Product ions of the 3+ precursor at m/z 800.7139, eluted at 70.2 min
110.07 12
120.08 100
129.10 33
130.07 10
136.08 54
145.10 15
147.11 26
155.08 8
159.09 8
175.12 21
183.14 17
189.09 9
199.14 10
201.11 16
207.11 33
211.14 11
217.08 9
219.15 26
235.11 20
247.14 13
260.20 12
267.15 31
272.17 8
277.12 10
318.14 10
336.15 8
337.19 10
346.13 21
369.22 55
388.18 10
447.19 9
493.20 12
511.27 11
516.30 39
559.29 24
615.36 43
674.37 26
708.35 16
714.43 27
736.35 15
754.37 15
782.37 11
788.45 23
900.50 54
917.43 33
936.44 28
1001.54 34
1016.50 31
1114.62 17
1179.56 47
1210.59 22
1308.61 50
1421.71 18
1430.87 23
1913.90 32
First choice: ATNTVSEEFIEYVEDHELFK
Certainty: 90%
Other contenders: none in contention
Modified residues: none
Chemical formula: C108H158N24O38
Calculated monoisotopic mass: 2399.1169 Da
Precursor error: +1.2 ppm
Intensity explained: 34%
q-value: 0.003
Measured neutral mass: 2399.120 Da
Residues whose order the peaks leave open: A1-T4, S6-F9, E14-D15, H16-F19
Fragment assignments: {"imm. F": 120.08, "imm. Y": 136.08, "a(2)": 145.10, "y(1)": 147.11, "b(2)-18": 155.08, "y(5)^2": 337.19, "b(4)": 388.18, "y(7)": 917.43, "y(8)": 1016.50, "y(9)": 1179.56, "y(10)": 1308.61, "y(11)": 1421.71, "y(15)": 1913.90}

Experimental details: Cleavage enzyme: trypsin.